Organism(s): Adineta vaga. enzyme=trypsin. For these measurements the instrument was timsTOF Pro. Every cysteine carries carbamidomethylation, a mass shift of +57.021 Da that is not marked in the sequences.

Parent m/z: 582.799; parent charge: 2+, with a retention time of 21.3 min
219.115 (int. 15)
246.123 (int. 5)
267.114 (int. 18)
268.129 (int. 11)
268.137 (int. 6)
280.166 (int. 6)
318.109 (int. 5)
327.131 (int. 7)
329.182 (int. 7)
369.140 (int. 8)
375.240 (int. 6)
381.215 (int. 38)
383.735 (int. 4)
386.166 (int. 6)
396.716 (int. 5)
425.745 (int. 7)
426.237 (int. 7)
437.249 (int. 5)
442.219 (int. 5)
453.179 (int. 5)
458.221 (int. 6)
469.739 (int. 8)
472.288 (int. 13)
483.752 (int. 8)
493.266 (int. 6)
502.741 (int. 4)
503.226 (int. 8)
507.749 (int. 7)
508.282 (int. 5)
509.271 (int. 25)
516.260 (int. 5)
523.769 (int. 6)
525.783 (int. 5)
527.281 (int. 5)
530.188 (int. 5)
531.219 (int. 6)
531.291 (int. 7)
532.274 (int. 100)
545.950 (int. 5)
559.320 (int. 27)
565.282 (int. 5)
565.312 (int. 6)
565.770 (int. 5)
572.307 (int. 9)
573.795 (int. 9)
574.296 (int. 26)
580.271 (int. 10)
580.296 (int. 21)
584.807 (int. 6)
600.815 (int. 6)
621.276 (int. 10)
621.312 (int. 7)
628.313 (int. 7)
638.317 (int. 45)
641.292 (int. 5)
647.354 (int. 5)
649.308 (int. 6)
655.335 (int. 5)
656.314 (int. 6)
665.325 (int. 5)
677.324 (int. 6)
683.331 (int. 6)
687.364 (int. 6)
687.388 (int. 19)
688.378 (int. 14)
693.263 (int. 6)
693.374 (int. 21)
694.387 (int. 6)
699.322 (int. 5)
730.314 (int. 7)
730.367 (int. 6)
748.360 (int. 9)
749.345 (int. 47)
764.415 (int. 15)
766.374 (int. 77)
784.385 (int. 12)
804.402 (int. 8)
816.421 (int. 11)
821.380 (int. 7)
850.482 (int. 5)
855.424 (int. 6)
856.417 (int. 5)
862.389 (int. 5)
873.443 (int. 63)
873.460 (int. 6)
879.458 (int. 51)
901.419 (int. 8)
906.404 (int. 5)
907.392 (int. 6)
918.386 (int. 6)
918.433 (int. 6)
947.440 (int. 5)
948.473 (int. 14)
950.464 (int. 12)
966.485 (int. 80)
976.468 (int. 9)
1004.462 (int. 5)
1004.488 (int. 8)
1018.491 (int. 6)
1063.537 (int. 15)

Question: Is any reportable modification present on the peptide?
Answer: No.

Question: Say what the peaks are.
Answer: 268.129 is b(3)-H2O | 329.182 is internal SIQ | 381.215 is y(3) | 386.166 is internal QEQ | 426.237 is internal PSIQ | 458.221 is internal SIQE | 483.752 is y(8)^2 | 509.271 is y(4) | 523.769 is y(9)-NH3^2 | 527.281 is b(5) | 532.274 is y(9)^2 | 573.795 is precursor-H2O^2 | 574.296 is precursor-NH3^2 | 621.276 is y(5)-NH3 | 638.317 is y(5) | 656.314 is b(6) | 683.331 is internal PSIQEQ | 748.360 is y(6)-H2O | 749.345 is y(6)-NH3 | 766.374 is y(6) | 784.385 is b(7) | 879.458 is y(7) | 947.440 is b(8) | 948.473 is y(8)-H2O | 966.485 is y(8) | 1018.491 is b(9) | 1063.537 is y(9)

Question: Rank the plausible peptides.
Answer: TPSIQEQYAK (99%)

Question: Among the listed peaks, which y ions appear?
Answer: y3, y4, y5, y6, y7, y8 and y9.

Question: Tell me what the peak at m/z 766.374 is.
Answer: Ion y(6) is the peak at m/z 766.374: the last 6 residues (QEQYAK), charge 1+.

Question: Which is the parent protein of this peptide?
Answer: Ferrochelatase (EDS130_LOCUS1143, A0A813N3G3, Adineta ricciae), residues 105 to 114; number of other genes with the same peptide: 9.